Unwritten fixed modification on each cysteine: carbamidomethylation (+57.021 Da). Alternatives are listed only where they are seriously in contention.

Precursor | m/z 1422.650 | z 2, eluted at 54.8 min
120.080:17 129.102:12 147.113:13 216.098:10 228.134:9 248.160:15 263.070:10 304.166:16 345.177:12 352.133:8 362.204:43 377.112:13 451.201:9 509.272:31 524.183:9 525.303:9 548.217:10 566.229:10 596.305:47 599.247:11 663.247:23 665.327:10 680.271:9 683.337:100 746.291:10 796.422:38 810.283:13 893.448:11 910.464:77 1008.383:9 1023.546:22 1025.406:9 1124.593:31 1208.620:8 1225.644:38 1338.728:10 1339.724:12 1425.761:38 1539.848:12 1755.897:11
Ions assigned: 147.113 -> y1; 248.160 -> y2; 362.204 -> y3; 509.272 -> y4; 596.305 -> y5; 683.337 -> y6; 796.422 -> y7; 910.464 -> y8; 1023.546 -> y9; 1124.593 -> y10; 1225.644 -> y11; 1338.728 -> y12; 1425.761 -> y13; 1755.897 -> y16; 304.166 -> b3; 451.201 -> b4; 566.229 -> b5; 680.271 -> b6; 345.177 -> y3-17; 665.327 -> y6-18; 1208.620 -> y11-17; 548.217 -> b5-18; 663.247 -> b6-17; 810.283 -> b7-17; 1025.406 -> b9-64; 129.102 -> a2; 216.098 -> internal-NT; 228.134 -> internal-LN; 263.070 -> internal-M[Oxidation]D; 352.133 -> internal-GFM[Oxidation]; 377.112 -> internal-M[Oxidation]DN; 524.183 -> internal-FM[Oxidation]DN; 120.080 -> Imm-F; 1339.724 -> y12 iso1
Putative IDs:
  VGFM[Oxidation]DNM[Oxidation]FDGCISLTTLNISSFNTK, firm, 99%
Mods: oxidation on M4 and oxidation on M7; Calculated monoisotopic mass: 2843.2816 Da; Bonds covered: 18 of 24; Precursor neutral mass: 2843.285 Da; Order not fixed by the main ion series: V1-F3, M7-D9, G10-I12

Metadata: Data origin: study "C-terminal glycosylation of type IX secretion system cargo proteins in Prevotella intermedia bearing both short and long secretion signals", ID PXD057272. The origin of the sample is Prevotella intermedia ATCC 25611 = DSM 20706. Conditions of this sample: strain: ATCC 25611; medium: brain-heart infusion and tryptic soy broth with hemin, vitamin K and cysteine; time: 24 h growth. Proteins were subjected to digestion with trypsin. Note that the instrument was Orbitrap Fusion Lumos.